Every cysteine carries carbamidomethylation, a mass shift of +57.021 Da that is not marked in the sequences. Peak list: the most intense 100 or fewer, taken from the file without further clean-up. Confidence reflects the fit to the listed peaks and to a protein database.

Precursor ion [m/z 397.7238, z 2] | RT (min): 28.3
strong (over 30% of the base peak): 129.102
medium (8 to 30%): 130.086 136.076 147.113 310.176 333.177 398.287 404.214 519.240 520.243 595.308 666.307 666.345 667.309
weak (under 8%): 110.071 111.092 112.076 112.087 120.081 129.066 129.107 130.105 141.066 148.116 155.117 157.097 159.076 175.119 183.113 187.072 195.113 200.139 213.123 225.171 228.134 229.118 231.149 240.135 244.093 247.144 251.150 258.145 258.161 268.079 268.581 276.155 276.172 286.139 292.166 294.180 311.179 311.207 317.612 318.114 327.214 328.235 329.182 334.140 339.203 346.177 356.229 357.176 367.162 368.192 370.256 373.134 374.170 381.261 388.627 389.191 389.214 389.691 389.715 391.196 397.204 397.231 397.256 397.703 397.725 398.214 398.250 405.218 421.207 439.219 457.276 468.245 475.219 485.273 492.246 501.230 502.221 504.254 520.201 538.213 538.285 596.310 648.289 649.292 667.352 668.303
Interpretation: KAGVEYK [0.99]
Mass error: -0.4 ppm
Intensity explained: 51%
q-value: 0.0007
Precursor neutral mass: 793.433 Da
Assigned peaks: y1-H2O = 129.102, y1 = 147.113, y2 = 310.176, y1-NH3 = 130.086, y6 = 666.345, y5 = 595.308, Imm-Y = 136.076, y3-H2O = 421.207, internal AGVE = 357.176, y1-H2O isotope = 130.105, y6 isotope = 667.352, y3 = 439.219, internal GVE = 286.139, internal AGV = 228.134, y2 isotope = 311.179, b5-NH3 = 468.245, b5 = 485.273, y5 isotope = 596.310, b2-NH3 = 183.113, prec-NH3++ = 389.214, b3-NH3 = 240.135, prec++ = 397.725, y2-H2O = 292.166, b4 = 356.229, b4-NH3 = 339.203, y4 = 538.285, a5 = 457.276, prec-NH3++ isotope = 389.715, b2 = 200.139, y1 isotope = 148.116, a4 = 328.235

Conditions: Digest: trypsin. Spectra from Orbitrap Exploris 480, fragmentation method HCD.